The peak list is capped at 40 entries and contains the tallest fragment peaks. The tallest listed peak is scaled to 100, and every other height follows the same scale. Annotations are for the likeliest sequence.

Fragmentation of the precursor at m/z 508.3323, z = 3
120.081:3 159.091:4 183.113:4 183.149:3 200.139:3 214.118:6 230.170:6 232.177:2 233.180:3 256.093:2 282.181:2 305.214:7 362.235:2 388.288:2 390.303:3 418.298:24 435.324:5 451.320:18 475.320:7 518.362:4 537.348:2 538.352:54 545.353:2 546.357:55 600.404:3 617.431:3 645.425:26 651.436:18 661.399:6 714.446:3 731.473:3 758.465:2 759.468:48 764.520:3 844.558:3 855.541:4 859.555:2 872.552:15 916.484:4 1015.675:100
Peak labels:
mz,ion
451.320,y1
538.352,y2
651.436,y3
764.520,y4
418.298,b1
546.357,b2
645.425,b3
759.468,b4
872.552,b5
390.303,a1
518.362,a2
617.431,a3
731.473,a4
844.558,a5
214.118,internal VN
305.214,cleaved tag
Suggested sequence: [+304.2071]-LQVNLLSK[+304.2071] (high)
Modifications: a TMTpro tag on the N-terminus and a TMTpro tag on K8; Chemical formula: C57[13C]14H125N13[15N]4O18; Explained intensity: 63%; Order not shown by the fragments: none

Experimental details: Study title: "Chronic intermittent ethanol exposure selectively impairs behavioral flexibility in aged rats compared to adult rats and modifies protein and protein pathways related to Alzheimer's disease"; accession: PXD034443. Sample organism: Rattus norvegicus. Experimental condition: material: hippocampus; time: aged (70 weeks old at start); tmt mix: ethanol gavage and water gavage rats; fraction: 22. Enzyme: trypsin. Instrument of acquisition: Q Exactive HF.